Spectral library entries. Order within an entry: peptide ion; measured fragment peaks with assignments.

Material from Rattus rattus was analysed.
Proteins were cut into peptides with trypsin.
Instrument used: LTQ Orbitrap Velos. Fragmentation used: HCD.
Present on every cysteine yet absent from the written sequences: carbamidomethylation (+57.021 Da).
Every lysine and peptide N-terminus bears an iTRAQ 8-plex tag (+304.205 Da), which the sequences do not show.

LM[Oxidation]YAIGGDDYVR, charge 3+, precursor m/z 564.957
(136.076,98) (immonium Y), (139.087,4), (141.094,4), (143.101,4), (145.102,6), (147.109,6), (149.117,3), (153.109,6), (157.133,4), (158.092,9) (y_1-NH3),
(175.119,37) (y_1), (201.184,14), (203.184,7), (205.191,3), (207.113,4), (209.652,3), (215.122,4), (219.194,10), (221.194,4), (223.201,3),
(230.078,7) (int(GGD)), (235.144,9) (int(YV-CO)), (251.103,7) (int(DY-CO)), (251.170,5), (257.161,9) (y_2-NH3), (263.139,4) (int(YV)), (274.188,5) (y_2), (279.098,7) (int(DY)), (283.110,3), (283.168,20),
(288.083,7) (int(GDD)), (304.227,4), (305.210,13) (cleaved tag), (318.704,10), (322.235,3), (345.104,14) (int(GGDD)), (348.120,4), (390.299,8) (a_1), (417.289,4), (418.294,100) (b_1),
(420.225,3) (y_3-NH3), (423.150,3), (437.251,37) (y_3), (445.120,7), (451.318,6), (462.163,4), (463.146,4), (480.173,9), (501.331,24) (b_2-CH4SO), (508.167,7),
(552.278,24) (y_4), (636.400,6), (664.395,8) (b_3-CH4SO), (667.308,5) (y_5), (700.397,10) (a_3), (724.326,21) (y_6), (725.339,3) (y_6 isotope), (728.391,18) (b_3), (735.433,4) (b_4-CH4SO), (764.325,3) (y_7-NH3),
(781.348,64) (y_7), (799.431,9) (b_4), (894.432,23) (y_8), (912.516,6) (b_5)
Est. probability: 99%